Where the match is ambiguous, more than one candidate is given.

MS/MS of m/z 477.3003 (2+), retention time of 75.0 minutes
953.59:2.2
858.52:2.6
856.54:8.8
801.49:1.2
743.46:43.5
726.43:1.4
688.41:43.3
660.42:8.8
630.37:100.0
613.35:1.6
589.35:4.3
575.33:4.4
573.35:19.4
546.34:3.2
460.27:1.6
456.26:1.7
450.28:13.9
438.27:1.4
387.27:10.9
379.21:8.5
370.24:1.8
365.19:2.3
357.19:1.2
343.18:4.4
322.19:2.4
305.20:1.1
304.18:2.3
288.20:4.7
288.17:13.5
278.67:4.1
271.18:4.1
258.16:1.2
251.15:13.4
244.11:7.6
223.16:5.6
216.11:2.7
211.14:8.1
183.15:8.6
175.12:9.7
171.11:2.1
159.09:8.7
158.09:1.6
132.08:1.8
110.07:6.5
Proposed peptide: PLIGWVLR
Confidence in the match: 99%
Chemical formula: C47H76N12O9
Mass error: +0.2 ppm
Share of listed intensity explained: 64%
Backbone bonds with an ion: 7 of 7
Protein match: N-acylneuraminate cytidylyltransferase (CMAS, Q8NFW8)
Specificity: one end was not made by the enzyme
Order not fixed by the main ion series: none
Peak labels: y5 = 630.37, y6 = 743.46, y4 = 573.35, y3 = 387.27, y1 = 175.12, y7 = 856.54, imm. W = 159.09, a2 = 183.15, b2 = 211.14, internal-GW = 244.11, y2 = 288.20, internal-GWV = 343.18, y4-NH3++ = 278.67, y2-NH3 = 271.18, internal-GW-CO = 216.11, prec = 953.59, internal-IG = 171.11, y3-NH3 = 370.24, internal-IGWV = 456.26, y5-NH3 = 613.35, y1-NH3 = 158.09, y6-NH3 = 726.43, internal-IGW = 357.19

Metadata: The analysed material came from Homo sapiens. Sample conditions: material: cell lysate affinity pull-down. The digesting enzyme was trypsin. Which instrument and fragmentation? Q Exactive Plus and HCD.